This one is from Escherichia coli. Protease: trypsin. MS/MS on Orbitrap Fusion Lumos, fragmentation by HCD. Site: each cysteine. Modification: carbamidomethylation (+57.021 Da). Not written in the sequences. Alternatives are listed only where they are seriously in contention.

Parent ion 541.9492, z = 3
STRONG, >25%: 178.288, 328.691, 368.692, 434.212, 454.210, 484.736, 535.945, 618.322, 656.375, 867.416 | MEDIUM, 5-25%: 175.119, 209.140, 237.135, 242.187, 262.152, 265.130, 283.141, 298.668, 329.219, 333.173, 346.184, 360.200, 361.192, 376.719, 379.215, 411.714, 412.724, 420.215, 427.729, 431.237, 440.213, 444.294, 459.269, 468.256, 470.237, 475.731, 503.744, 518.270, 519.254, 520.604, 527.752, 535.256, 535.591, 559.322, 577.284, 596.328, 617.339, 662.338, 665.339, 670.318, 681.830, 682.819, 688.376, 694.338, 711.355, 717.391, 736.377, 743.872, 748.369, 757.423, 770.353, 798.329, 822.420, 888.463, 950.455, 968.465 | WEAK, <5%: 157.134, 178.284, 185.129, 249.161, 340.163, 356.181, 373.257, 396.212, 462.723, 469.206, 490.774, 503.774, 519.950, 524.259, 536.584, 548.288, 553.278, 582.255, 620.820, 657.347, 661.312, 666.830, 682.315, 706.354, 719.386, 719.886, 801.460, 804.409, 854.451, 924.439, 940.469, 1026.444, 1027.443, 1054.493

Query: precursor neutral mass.
1622.826 Da, where the mass equals 3 times (m/z − 1.00728).

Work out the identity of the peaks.
m/z 175.119: y1+
m/z 373.257: y3+
m/z 444.294: y4+
m/z 559.322: y5+
m/z 656.375: y6+
m/z 328.691: y6++
m/z 757.423: y7+
m/z 379.215: y7++
m/z 888.463: y8+
m/z 665.339: b5+
m/z 333.173: b5++
m/z 736.377: b6+
m/z 368.692: b6++
m/z 867.416: b7+
m/z 434.212: b7++
m/z 968.465: b8+
m/z 484.736: b8++
m/z 950.455: b8-H2O+
m/z 475.731: b8-H2O++
m/z 524.259: b9-H2O++
m/z 666.830: b12-H2O++
m/z 940.469: a8+
m/z 535.945: prec-H2O+++

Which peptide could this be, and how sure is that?
LRHEEAMTPDAVVR
Confidence in the match: very high, 99%
Likely also present: HVM(+15.99)SIADHVVQESR/3 at m/z 541.94, with b2+ 237.135, y2+ 262.152, y4+ 519.254, y5+ 618.322, y6+ 717.391, b7+ 770.353, y7+ 854.451